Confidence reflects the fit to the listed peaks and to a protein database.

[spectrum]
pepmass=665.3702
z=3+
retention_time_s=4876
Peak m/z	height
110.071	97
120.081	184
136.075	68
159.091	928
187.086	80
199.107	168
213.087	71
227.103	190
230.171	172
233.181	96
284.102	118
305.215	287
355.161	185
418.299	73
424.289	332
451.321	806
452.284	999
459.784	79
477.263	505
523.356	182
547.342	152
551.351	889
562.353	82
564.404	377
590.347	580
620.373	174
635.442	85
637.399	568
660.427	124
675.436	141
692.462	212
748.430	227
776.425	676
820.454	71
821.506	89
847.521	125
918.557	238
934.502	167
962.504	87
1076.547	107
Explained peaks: 159.091 is Imm-W; 199.107 is int(PE-CO); 227.103 is int(PE); 305.215 is cleaved tag; 355.161 is int(PEQ); 451.321 is y1; 459.784 is y5²⁺; 477.263 is b2; 562.353 is a3; 564.404 is y2; 590.347 is b3; 675.436 is y3-NH3; 692.462 is y3; 748.430 is a4; 776.425 is b4; 821.506 is y4; 918.557 is y5; 962.504 is b5; 1076.547 is b6
Sequences that fit:
* (tmtpro)-GDIWWNPEQLK(tmtpro) (confident, 99%)
Modified residues: a TMTpro tag on the N-terminus and a TMTpro tag on K11
Formula: C81[13C]14H142N18[15N]4O24
Precursor error: -1.5 ppm
Bond coverage: 9 of 10
Protein's organism: Homo sapiens
Neutral mass: 1993.089 Da
Order taken from the database: G1-D2
Apparently also in the isolation window: (tmtpro)-LEIC(cam)NLTPDALK(tmtpro) [z=3] - 547.342 is b2; 635.442 is y3; 660.427 is b3; 820.454 is b4; 847.521 is y5; 934.502 is b5

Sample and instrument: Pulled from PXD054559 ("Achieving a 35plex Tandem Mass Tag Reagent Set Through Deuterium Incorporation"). The sample was prepared from Homo sapiens. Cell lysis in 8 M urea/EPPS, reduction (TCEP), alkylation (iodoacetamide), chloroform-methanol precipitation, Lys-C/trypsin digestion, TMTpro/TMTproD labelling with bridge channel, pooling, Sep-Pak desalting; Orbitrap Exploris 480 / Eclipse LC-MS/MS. Sample conditions: material: cells. Digestion: trypsin. Fragmentation | HCD.